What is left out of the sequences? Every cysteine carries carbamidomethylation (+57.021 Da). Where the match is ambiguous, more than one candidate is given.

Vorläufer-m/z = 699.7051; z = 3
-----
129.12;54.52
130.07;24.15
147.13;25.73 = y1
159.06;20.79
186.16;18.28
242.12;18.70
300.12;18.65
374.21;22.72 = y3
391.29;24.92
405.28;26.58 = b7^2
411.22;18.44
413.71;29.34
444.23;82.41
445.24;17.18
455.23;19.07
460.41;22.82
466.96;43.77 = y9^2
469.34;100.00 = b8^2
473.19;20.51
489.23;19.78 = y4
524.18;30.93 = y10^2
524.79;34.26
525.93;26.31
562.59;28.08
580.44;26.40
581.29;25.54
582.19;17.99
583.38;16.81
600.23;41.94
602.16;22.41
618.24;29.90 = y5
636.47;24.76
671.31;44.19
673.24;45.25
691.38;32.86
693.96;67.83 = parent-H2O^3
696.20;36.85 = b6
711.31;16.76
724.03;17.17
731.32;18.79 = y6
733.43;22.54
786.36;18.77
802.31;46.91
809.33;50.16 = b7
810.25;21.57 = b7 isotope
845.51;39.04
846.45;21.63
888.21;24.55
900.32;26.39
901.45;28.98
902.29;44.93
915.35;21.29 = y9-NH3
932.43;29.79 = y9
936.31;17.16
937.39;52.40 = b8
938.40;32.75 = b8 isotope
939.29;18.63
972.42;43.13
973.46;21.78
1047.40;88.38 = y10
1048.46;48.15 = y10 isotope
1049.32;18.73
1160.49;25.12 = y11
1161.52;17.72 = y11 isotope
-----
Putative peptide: KAHVMEIQLN[+0.9840]GGSIEDKVK 99%
Monoisotopic mass: 2096.0936 Da | Bonds covered: 10 of 18 | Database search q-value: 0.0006 | Stretches of unproven order: K1-E6, G11-S13, K17-V18

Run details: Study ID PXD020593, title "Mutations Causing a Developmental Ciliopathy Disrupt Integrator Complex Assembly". Organisms in this study: Drosophila melanogaster and Homo sapiens. The digest was prepared with trypsin. Data acquired on Orbitrap Fusion. The fragment scans are low resolution (about ±0.5 m/z).